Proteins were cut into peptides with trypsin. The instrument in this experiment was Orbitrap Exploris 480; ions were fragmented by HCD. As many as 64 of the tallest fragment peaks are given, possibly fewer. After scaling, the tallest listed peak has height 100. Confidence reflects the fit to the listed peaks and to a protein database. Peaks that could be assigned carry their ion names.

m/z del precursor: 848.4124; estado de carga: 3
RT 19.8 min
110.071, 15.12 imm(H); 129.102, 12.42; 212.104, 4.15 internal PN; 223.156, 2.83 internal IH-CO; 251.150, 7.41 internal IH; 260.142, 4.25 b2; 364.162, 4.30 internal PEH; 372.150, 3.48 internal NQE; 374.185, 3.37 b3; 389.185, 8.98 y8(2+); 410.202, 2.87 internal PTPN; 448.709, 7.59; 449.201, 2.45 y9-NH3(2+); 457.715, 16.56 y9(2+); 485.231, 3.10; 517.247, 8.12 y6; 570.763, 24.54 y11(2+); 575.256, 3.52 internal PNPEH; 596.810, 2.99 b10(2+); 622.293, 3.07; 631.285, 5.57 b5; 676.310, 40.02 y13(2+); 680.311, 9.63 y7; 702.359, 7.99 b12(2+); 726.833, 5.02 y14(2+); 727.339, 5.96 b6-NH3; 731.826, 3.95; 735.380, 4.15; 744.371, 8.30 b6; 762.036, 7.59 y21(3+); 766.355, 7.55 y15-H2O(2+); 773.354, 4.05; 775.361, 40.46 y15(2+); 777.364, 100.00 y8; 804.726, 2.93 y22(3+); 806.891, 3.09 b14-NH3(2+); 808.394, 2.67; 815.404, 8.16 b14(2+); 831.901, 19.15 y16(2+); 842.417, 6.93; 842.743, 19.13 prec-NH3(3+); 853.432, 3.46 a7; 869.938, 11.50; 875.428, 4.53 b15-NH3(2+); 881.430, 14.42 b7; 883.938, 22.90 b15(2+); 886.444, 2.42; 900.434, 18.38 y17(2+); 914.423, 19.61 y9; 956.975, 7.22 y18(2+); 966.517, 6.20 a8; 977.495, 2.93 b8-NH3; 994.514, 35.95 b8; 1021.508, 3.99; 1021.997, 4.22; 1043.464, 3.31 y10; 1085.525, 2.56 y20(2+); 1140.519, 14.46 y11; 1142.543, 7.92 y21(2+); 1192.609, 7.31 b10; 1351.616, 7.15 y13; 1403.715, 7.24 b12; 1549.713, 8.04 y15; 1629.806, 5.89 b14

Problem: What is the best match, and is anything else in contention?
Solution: MKNQEIHLPTPNPEHPYGGGNGR
Match probability: 99%